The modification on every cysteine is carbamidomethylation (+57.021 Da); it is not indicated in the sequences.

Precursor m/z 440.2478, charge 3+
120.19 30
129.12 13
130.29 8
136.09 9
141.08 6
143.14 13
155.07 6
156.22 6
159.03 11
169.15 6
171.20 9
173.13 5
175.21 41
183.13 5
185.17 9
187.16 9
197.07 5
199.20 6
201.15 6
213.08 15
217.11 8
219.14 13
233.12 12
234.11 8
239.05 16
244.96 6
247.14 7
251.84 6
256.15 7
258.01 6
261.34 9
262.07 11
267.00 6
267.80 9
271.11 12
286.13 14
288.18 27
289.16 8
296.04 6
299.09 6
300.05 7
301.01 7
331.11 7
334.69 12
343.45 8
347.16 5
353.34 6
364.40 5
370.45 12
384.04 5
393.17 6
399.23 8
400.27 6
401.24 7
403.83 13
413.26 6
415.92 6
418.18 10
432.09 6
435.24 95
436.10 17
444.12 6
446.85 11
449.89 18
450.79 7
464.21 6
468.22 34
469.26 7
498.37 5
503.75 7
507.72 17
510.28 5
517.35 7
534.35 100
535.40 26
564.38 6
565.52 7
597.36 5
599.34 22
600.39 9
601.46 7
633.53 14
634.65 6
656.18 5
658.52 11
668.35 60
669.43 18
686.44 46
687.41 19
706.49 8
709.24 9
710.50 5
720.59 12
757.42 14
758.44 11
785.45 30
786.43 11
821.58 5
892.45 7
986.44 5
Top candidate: VRPDMSVVFIR [very high, 99%]
Modifications: none; Molecular formula: C59H99N17O15S; Calculated monoisotopic mass: 1317.7227 Da; Error: -0.9 ppm; Intensity explained: 52%; Bonds covered: 9 of 10; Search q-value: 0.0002; Protein's organism: Methylorubrum extorquens; Observed mass: 1317.722 Da
Interpreted peaks: 534.35 [y4] | 435.24 [y3] | 668.35 [b6-H2O] | 686.44 [b6] | 175.21 [y1] | 468.22 [b4] | 120.19 [immonium F] | 785.45 [b7] | 288.18 [y2] | 535.40 [y4 iso1] | 599.34 [b5] | 687.41 [b6 iso1] | 669.43 [b6-H2O iso1] | 436.10 [y3 iso1] | 633.53 [y5] | 334.69 [b6-H2O²⁺] | 720.59 [y6] | 786.43 [b7 iso1] | 600.39 [b5 iso1] | 267.80 [y4²⁺] | 256.15 [b2] | 469.26 [b4 iso1] | 634.65 [y5 iso1] | 353.34 [b3]

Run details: Organism: Methylorubrum extorquens PA1. Sample details: strain: PA1; material: bacterial cells. Proteins were cut into peptides with trypsin. Which instrument and fragmentation? Orbitrap Fusion and HCD. MS2 resolution: low (0.5 m/z tolerance).